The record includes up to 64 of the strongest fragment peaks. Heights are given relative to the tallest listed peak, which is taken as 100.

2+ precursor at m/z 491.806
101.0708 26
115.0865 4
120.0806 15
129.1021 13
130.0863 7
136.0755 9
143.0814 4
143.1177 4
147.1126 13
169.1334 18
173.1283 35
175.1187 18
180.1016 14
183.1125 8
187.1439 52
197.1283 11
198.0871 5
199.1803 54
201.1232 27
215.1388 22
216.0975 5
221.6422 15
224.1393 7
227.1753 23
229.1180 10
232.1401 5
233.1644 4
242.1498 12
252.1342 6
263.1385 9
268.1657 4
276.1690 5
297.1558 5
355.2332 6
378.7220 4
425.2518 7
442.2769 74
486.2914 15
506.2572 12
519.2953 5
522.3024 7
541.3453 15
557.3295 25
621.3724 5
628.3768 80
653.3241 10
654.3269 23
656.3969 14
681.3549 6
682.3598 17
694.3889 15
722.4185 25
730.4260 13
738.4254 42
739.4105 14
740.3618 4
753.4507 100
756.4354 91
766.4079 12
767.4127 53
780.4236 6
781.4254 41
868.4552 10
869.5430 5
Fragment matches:
m/z 756.4354: y7
m/z 628.3768: y6
m/z 442.2769: y4
m/z 199.1803: a2
m/z 738.4254: y7-H2O
m/z 101.0708: immonium Q
m/z 227.1753: b2
m/z 175.1187: y1
m/z 541.3453: y5
m/z 221.6422: y4++
m/z 739.4105: y7-NH3
m/z 425.2518: y4-NH3
m/z 355.2332: b3
m/z 232.1401: y2
m/z 268.1657: int(PLG)
m/z 378.7220: y7++
Proposed peptide: ILQSVPLGR
Confidence: secure
Not ruled out: none
Modified residues: none
Intensity explained: 39%
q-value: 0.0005
Order taken from the database: P6-L7

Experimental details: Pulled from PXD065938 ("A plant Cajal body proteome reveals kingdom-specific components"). The sample is from Nicotiana benthamiana. Experimental condition: material: leaf nuclear fractions and isolated Cajal bodies; extract: fluorescence-activated sorted nuclei and particles, crosslink reversed; method: label-free, Orbitrap Exploris 480, top20 HCD; pooled peak list. Proteolytic enzyme: trypsin. Processing: isotope clusters collapsed and converted to charge 1; other peaks left as measured.